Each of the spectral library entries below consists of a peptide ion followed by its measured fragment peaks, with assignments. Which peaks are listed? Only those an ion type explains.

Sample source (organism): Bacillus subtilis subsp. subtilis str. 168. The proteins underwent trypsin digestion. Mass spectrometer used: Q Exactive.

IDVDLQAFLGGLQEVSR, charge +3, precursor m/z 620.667
120.081 ... 100 <imm F>
175.120 ... 5 <y1>
201.124 ... 10 <a2>
228.136 ... 11 <int. LGG>
229.119 ... 16 <b2>
242.151 ... 12 <int. LQ>
262.151 ... 8 <y2>
330.132 ... 5 <int. DVD>
361.221 ... 5 <y3>
443.212 ... 10 <b4>
490.263 ... 11 <y4>
618.320 ... 15 <y5>
755.392 ... 7 <b7>
788.427 ... 14 <y7>
845.446 ... 60 <y8>
958.534 ... 12 <y9>
1176.645 ... 8 <y11>
Est. probability: 99%

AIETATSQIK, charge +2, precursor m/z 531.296
101.071 ... 6 <imm Q>
102.055 ... 5 <imm E>
129.103 ... 22 <y1-H2O>
130.086 ... 16 <y1-NH3>
147.113 ... 38 <y1>
157.134 ... 100 <a2>
185.129 ... 42 <b2>
475.286 ... 10 <y4>
576.335 ... 13 <y5>
647.369 ... 12 <y6>
748.424 ... 21 <y7>
859.446 ... 12 <y8-H2O>
877.463 ... 34 <y8>
Est. probability: 99%